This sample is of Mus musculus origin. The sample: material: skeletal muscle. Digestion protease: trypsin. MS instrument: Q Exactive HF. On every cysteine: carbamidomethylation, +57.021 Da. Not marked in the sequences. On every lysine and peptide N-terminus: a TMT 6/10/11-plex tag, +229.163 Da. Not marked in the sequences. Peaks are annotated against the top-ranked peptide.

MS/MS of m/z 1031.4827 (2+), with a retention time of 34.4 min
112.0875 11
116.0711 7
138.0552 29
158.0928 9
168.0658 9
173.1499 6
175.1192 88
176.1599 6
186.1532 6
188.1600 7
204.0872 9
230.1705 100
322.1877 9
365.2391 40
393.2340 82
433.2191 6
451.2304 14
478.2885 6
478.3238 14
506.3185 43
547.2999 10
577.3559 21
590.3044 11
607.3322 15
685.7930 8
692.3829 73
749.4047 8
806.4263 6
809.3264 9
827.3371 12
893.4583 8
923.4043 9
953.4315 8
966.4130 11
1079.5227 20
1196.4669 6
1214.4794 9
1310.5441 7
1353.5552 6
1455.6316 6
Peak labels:
- y1 +R, 175.1192
- y3 +FR, 478.2885
- y4 +E, 607.3322
- y12^2, 685.7930
- b1 +Y, 393.2340
- b2 +L, 506.3185
- b3 +A, 577.3559
- b4 +D, 692.3829
- b5 +G, 749.4047
- b6 +G, 806.4263
- b7 +S, 893.4583
- b9 +AD, 1079.5227
- b12 +TCD, 1455.6316
- y1-NH3, 158.0928
- y4-NH3, 590.3044
- y7-NH3, 966.4130
- y12-NH3, 1353.5552
- a1, 365.2391
- a2, 478.3238
- internal EFR, 433.2191
- Imm-R-NH3, 112.0875
- whole tag, 230.1705
Sequence: YLADGGSADTCDEFRR - confident, 99%
PTMs: only the fixed ones; Explained intensity: 77%; Stretches of unproven order: A8-D9, T10-D12, F14-R15